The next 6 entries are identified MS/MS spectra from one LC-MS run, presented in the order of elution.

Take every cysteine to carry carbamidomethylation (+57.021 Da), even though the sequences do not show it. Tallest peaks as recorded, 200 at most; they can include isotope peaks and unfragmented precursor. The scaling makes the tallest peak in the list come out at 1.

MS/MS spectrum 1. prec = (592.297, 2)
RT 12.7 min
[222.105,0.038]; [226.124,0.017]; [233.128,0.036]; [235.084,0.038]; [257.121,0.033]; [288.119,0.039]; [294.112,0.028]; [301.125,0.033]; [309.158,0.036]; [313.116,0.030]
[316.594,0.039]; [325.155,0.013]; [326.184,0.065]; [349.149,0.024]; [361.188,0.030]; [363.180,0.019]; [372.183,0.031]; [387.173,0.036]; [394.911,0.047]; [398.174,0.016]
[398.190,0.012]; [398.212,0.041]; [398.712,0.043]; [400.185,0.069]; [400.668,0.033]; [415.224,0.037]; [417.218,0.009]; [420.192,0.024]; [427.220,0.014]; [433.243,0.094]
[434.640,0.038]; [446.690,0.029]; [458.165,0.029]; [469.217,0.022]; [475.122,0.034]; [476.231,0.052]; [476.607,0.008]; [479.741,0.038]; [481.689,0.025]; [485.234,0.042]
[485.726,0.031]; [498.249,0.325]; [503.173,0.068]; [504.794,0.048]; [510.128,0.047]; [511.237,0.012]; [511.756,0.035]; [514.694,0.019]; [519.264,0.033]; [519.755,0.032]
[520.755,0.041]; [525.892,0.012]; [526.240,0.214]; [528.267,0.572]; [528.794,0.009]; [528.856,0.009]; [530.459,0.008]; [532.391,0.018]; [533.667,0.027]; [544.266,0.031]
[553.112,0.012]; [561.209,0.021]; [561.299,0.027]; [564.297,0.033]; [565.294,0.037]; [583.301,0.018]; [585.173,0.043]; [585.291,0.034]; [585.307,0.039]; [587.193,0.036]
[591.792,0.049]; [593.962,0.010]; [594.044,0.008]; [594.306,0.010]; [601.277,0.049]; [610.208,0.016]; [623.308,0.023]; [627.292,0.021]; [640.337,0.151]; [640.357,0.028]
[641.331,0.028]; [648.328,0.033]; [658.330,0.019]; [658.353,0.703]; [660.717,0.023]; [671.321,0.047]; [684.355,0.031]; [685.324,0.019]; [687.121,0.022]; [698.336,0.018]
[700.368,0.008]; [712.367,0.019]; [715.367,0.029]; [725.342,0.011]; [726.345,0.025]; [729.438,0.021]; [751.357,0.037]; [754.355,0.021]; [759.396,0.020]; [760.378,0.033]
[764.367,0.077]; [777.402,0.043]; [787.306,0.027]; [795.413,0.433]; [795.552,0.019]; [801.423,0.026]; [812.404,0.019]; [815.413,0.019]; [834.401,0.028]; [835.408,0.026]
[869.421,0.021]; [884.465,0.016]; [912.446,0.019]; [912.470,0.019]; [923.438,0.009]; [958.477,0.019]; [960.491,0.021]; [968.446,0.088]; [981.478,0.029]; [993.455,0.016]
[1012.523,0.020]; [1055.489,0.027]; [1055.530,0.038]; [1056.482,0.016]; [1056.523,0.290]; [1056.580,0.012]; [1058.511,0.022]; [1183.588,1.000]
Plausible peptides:
1) GAPYHPQTQGK (99%)
Mods: none
Calculated monoisotopic mass: 1182.5782 Da
Species: Caulobacter vibrioides
Fragment matches: [(363.180, "int HPQ"), (398.212, "y7++"), (433.243, "y4"), (469.217, "int APYH"), (479.741, "y8++"), (498.249, "a5"), (519.264, "y9-H2O++"), (519.755, "y9-NH3++"), (526.240, "b5"), (528.267, "y9++"), (561.299, "y5"), (640.337, "y6-H2O"), (641.331, "y6-NH3"), (658.353, "y6"), (751.357, "b7"), (777.402, "y7-H2O"), (795.413, "y7"), (958.477, "y8"), (1055.530, "y9"), (1183.588, "prec")]

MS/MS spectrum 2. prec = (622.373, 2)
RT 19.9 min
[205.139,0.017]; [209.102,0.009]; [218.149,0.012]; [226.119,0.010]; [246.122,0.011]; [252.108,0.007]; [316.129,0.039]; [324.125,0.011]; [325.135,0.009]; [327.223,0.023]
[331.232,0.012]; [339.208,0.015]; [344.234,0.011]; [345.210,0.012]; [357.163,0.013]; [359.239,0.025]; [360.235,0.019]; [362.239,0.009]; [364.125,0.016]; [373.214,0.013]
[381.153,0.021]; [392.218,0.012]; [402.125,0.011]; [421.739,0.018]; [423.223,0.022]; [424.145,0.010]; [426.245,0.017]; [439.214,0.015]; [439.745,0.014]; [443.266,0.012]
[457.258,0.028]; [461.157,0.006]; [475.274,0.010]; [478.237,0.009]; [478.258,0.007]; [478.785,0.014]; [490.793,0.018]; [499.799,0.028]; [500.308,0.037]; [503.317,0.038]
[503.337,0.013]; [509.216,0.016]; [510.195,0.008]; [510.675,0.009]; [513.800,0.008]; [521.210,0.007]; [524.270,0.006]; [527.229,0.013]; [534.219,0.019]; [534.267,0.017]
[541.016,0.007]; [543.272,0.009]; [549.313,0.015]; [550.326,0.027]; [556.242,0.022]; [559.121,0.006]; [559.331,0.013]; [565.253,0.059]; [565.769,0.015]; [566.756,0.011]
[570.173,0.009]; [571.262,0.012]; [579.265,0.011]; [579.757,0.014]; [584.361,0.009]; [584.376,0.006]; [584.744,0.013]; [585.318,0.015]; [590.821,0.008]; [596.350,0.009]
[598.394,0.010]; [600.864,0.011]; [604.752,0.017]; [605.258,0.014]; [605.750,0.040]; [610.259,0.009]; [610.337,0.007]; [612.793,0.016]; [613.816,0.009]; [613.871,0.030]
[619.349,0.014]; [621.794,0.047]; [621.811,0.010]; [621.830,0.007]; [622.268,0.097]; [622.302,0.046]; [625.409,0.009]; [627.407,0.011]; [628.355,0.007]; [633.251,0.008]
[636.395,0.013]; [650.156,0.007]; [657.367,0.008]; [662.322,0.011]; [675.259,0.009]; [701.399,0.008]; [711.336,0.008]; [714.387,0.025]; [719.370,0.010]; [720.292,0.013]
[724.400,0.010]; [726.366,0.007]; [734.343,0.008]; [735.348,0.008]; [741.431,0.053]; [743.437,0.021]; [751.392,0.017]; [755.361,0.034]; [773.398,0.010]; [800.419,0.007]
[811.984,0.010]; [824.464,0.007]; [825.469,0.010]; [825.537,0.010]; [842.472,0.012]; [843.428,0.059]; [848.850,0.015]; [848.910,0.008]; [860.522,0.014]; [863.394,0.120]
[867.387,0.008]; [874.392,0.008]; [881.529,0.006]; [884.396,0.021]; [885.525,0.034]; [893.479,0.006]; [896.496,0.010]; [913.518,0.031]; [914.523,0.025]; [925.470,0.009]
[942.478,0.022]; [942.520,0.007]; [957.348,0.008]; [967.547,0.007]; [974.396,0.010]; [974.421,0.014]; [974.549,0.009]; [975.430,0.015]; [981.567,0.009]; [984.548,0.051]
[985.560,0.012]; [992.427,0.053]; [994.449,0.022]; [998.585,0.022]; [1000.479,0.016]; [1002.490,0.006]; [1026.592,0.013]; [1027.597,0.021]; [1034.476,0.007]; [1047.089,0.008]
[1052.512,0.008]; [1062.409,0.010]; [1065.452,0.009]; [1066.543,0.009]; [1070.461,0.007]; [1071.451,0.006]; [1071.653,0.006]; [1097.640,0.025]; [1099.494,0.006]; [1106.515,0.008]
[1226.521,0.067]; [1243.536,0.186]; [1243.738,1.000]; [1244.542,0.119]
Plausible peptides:
1) IRDKIDTAIAK (90%)
Mods: none
Calculated monoisotopic mass: 1242.7296 Da
Species: Caulobacter vibrioides
Fragment matches: [(218.149, "y2"), (331.232, "y3"), (421.739, "b7++"), (457.258, "b8++"), (503.317, "y5"), (513.800, "b9++"), (549.313, "b10++"), (724.400, "b6-NH3"), (741.431, "b6"), (824.464, "b7-H2O"), (842.472, "b7"), (913.518, "b8"), (914.523, "b8 isotope"), (974.549, "y9"), (1026.592, "b9"), (1097.640, "b10"), (1243.738, "prec")]

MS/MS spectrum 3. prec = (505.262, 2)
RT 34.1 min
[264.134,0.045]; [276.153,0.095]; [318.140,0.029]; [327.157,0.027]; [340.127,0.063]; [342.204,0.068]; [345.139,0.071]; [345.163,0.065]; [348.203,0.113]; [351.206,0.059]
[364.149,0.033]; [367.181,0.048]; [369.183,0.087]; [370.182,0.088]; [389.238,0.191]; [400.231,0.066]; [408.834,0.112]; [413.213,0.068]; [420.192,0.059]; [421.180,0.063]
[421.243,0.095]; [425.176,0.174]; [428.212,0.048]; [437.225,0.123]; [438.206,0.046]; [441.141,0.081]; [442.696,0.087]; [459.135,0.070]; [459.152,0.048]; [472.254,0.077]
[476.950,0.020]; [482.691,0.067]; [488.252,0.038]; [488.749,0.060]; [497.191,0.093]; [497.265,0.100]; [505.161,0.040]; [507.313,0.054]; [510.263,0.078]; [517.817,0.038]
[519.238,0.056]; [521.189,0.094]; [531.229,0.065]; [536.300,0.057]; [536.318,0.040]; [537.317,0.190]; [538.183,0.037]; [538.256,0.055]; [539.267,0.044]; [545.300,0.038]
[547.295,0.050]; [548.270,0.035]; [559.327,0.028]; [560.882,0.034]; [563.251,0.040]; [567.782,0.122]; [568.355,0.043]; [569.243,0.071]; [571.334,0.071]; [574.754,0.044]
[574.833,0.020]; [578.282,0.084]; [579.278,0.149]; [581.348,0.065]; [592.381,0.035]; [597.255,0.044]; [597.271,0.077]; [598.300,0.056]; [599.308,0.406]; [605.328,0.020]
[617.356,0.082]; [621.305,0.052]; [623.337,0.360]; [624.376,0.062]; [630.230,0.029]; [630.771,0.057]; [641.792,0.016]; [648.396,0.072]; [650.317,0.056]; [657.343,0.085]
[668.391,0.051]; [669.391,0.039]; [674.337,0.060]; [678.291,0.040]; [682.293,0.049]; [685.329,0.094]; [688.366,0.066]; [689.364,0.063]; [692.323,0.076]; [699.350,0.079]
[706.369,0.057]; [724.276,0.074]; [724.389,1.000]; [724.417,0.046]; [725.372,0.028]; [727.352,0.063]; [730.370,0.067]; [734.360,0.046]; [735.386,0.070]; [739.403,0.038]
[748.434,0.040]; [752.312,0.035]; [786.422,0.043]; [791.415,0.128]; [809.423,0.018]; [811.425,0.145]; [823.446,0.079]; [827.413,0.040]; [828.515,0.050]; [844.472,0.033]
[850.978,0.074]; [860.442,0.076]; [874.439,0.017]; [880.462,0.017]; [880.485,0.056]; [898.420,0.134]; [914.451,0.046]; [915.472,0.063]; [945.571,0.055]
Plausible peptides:
1) EGVTSFLEK (99%)
Mods: none
Calculated monoisotopic mass: 1008.5128 Da
Species: Caulobacter vibrioides
Fragment matches: [(276.153, "y2"), (369.183, "b4-H2O"), (389.238, "y3"), (536.300, "y4"), (605.328, "y5-H2O"), (623.337, "y5"), (706.369, "y6-H2O"), (724.389, "y6"), (734.360, "b7"), (823.446, "y7"), (880.485, "y8")]

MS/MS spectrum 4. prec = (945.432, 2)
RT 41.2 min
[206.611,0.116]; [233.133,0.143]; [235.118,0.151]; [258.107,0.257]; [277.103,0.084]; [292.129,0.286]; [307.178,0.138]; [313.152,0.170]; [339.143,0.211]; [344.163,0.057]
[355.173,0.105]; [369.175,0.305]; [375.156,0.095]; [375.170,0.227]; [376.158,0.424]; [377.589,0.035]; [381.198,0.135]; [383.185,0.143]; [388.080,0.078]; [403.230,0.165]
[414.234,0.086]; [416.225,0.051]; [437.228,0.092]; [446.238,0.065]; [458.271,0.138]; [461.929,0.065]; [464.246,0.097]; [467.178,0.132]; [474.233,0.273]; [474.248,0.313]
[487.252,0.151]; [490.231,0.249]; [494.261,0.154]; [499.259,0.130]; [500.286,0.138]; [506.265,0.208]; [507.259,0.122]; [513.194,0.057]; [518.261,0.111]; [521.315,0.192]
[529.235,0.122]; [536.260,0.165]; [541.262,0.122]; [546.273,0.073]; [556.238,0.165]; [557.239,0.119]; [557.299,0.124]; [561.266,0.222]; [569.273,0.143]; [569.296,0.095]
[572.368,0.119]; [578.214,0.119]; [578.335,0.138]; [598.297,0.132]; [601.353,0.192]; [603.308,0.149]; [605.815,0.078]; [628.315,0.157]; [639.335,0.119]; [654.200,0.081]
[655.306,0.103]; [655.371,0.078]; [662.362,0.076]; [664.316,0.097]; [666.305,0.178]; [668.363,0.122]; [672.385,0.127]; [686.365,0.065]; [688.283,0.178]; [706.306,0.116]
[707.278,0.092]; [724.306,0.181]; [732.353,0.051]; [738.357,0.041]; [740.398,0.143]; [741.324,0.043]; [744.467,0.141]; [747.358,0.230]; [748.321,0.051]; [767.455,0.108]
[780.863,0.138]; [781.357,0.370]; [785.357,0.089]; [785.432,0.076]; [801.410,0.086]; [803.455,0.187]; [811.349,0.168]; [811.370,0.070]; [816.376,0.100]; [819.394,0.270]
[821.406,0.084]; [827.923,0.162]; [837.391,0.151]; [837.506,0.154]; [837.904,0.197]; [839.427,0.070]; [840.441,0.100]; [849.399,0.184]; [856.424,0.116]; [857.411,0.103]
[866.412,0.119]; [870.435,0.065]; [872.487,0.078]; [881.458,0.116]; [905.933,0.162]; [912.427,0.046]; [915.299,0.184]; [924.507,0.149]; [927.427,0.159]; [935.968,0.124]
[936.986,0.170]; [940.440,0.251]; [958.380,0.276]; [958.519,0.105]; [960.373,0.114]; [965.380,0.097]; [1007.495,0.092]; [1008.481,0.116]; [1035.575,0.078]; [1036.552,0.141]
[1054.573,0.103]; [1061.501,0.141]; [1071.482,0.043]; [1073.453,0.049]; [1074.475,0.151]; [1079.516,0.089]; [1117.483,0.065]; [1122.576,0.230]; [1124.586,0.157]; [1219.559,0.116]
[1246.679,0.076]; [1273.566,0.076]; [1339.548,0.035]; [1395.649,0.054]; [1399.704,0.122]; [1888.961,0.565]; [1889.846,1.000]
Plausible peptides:
1) ESIGFDGLLM(+15.99)SDDLSM(+15.99)K (90%)
Mods: oxidation on M10 and oxidation on M16
Calculated monoisotopic mass: 1888.8434 Da
Species: Caulobacter vibrioides
Fragment matches: [(369.175, "b4-H2O"), (494.261, "y4"), (688.283, "b7-H2O"), (706.306, "b7"), (707.278, "y6-NH3"), (724.306, "y6"), (780.863, "y14++"), (811.349, "y7"), (819.394, "b8"), (837.391, "y15++"), (958.380, "y8"), (1061.501, "b10-H2O"), (1071.482, "y9"), (1079.516, "b10"), (1339.548, "y12-NH3"), (1889.846, "prec")]

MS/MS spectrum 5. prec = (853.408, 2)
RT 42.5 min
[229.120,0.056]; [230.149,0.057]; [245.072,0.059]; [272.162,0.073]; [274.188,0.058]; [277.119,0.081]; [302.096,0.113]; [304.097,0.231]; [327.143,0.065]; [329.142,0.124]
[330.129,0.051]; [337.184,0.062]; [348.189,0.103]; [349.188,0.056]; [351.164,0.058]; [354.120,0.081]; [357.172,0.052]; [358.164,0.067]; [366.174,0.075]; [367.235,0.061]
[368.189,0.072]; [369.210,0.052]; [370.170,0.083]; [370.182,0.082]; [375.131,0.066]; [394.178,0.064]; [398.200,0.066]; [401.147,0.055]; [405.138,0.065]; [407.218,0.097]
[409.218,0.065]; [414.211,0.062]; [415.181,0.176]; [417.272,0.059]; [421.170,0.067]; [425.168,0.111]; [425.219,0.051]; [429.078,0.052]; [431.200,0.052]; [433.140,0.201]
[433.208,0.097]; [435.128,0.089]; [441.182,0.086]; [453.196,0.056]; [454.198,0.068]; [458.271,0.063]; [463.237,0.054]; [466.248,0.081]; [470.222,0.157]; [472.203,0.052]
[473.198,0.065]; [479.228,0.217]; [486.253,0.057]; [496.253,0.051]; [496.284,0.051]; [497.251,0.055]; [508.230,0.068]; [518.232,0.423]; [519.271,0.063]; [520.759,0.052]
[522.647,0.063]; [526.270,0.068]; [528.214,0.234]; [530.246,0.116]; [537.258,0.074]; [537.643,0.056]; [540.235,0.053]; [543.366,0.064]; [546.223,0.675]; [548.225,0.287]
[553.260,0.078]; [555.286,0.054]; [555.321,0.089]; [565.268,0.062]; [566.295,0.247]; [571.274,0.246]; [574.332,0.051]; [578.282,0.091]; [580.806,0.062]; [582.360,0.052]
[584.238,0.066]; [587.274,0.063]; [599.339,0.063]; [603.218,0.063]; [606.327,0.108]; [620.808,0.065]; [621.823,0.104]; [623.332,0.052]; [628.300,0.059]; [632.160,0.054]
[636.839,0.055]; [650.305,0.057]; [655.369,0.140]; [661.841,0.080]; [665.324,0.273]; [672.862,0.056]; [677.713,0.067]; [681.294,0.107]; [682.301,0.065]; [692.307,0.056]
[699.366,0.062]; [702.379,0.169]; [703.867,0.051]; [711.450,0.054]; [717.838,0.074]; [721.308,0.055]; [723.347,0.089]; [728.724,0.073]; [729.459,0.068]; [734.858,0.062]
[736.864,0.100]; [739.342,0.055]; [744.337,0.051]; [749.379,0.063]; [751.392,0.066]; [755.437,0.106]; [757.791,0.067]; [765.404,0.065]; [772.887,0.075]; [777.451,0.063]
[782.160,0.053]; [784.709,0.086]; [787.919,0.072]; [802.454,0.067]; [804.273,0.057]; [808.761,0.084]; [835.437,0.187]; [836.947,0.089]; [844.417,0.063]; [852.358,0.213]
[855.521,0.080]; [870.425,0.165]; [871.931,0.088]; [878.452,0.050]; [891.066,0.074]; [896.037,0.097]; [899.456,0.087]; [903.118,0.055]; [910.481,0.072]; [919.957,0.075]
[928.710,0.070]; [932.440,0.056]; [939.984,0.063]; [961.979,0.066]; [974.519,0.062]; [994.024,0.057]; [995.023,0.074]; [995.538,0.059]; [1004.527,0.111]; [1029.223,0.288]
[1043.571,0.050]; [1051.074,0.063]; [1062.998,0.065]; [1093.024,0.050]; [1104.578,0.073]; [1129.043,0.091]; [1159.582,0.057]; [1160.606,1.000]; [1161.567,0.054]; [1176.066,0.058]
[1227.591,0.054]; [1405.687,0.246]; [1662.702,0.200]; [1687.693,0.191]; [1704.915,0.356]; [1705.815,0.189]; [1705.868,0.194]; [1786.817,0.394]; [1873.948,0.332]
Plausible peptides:
1) MGDELPLDAVSVMSGGK (90%)
Mods: none
Calculated monoisotopic mass: 1704.8063 Da
Species: Caulobacter vibrioides
Fragment matches: [(304.097, "b3"), (348.189, "y4"), (358.164, "int DEL"), (409.218, "y9-H2O++"), (415.181, "int GDEL"), (433.140, "b4"), (479.228, "y5"), (518.232, "a5"), (528.214, "b5-H2O"), (546.223, "b5"), (580.806, "y12++"), (665.324, "y7"), (835.437, "y9"), (844.417, "prec-H2O++"), (1160.606, "y12"), (1227.591, "b12"), (1705.815, "prec")]
Apparently also in the isolation window: EAEQLISDGLVSIDGEVVEDVGRK [z=3] - b3 330.129, b5 571.274, y5 574.332, y18 1873.948

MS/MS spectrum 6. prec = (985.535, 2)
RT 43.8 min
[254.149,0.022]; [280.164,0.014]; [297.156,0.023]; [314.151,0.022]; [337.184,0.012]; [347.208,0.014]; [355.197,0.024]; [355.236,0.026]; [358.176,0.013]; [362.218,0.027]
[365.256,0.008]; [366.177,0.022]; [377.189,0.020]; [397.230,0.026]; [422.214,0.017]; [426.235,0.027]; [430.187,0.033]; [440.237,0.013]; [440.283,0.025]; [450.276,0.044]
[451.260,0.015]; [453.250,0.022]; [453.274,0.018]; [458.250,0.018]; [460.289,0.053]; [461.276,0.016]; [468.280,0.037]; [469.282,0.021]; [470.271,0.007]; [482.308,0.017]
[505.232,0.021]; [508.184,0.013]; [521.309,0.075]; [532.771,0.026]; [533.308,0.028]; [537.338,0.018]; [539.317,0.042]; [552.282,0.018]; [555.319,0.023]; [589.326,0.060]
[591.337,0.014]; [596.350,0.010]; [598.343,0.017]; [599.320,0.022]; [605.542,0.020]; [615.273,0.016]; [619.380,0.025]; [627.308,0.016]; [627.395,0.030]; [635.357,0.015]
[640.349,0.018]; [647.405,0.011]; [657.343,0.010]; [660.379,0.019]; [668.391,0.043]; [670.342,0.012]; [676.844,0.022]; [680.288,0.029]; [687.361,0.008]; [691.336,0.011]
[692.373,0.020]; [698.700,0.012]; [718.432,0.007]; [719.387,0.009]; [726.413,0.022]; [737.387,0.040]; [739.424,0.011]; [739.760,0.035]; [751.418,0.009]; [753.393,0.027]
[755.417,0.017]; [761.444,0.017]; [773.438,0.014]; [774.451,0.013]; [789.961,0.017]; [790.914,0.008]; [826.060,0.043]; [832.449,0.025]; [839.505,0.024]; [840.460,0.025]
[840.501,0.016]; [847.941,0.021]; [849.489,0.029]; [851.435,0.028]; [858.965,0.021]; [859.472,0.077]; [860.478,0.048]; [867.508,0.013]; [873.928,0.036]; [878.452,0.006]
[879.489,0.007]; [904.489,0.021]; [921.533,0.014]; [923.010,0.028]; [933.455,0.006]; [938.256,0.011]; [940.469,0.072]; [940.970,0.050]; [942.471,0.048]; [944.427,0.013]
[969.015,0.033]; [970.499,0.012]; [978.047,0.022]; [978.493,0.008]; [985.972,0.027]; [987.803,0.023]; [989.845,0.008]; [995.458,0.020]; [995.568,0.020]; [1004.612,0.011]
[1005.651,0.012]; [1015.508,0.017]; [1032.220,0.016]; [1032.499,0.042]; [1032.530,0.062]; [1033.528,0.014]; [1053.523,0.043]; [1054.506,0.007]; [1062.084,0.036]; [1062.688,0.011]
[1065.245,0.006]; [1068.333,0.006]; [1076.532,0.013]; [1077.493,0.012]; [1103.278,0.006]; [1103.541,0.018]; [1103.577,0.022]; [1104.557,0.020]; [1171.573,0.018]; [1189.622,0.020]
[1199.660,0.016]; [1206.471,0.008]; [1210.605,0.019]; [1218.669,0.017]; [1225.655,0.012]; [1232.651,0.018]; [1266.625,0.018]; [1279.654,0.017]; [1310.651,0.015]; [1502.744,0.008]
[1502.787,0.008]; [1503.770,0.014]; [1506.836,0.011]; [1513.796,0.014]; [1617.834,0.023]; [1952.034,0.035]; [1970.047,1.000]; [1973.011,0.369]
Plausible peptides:
1) GPVTIANTLAGDSLAEIATR (99%)
Mods: none
Calculated monoisotopic mass: 1969.0480 Da
Species: Caulobacter vibrioides
Fragment matches: [(254.149, "b3"), (337.184, "b4-H2O"), (347.208, "y3"), (355.197, "b4"), (440.283, "a5"), (450.276, "b5-H2O"), (460.289, "y4"), (468.280, "b5"), (469.282, "b5 isotope"), (521.309, "b6-H2O"), (539.317, "b6"), (552.282, "y11++"), (589.326, "y5"), (635.357, "b7-H2O"), (660.379, "y6"), (737.387, "b8-NH3"), (773.438, "y7"), (849.489, "b9-H2O"), (858.965, "y17++"), (867.508, "b9"), (995.568, "b11"), (1015.508, "y10-NH3"), (1032.530, "y10"), (1033.528, "y10 isotope"), (1103.577, "y11"), (1502.787, "y15"), (1970.047, "prec")]

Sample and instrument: Organism: Caulobacter vibrioides NA1000. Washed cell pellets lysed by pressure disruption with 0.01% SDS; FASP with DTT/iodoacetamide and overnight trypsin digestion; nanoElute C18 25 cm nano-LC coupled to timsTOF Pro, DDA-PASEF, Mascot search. Conditions of this sample: strain: NA1000; material: whole cells. Cleaved with trypsin. Acquisition was done on timsTOF Pro.